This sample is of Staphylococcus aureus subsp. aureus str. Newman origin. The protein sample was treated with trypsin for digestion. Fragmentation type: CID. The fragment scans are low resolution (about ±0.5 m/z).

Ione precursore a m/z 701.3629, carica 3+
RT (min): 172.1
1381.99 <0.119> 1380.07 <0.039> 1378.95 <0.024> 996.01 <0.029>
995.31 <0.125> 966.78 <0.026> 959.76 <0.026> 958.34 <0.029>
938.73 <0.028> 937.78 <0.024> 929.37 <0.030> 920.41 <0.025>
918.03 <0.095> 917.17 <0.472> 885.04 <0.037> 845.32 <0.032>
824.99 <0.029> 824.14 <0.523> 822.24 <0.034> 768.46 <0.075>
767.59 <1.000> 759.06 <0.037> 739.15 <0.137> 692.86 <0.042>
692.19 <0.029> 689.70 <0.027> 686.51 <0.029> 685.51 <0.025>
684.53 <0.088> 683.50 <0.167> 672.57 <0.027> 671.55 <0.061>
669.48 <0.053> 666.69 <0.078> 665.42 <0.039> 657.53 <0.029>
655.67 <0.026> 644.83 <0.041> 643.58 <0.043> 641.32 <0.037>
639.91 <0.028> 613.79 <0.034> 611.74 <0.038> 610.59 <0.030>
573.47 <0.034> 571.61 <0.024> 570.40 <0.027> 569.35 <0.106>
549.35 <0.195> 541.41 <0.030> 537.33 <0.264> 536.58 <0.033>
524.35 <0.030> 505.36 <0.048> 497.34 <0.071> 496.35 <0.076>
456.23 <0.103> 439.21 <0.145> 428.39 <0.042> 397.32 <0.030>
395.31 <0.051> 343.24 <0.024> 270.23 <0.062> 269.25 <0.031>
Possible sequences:
1) IGVWIGSGIGGMETFEIAHK [fairly confident, 90%]
Monoisotopic mass: 2101.0666 Da
Mass error: +0.1 ppm
Backbone bonds with an ion: 8 of 19
Observed mass: 2101.067 Da
Order not shown by the fragments: S7-I9, G10-E13, T14-K20
Labelled peaks: 845.32: y7, 610.59: y11++, 739.15: y14++, 767.59: y15++, 824.14: y16++, 917.17: y17++, 966.78: y18++, 995.31: y19++, 270.23: b3, 456.23: b4, 569.35: b5, 439.21: y12-H2O+++ or b4-NH3, 570.40: b5 isotope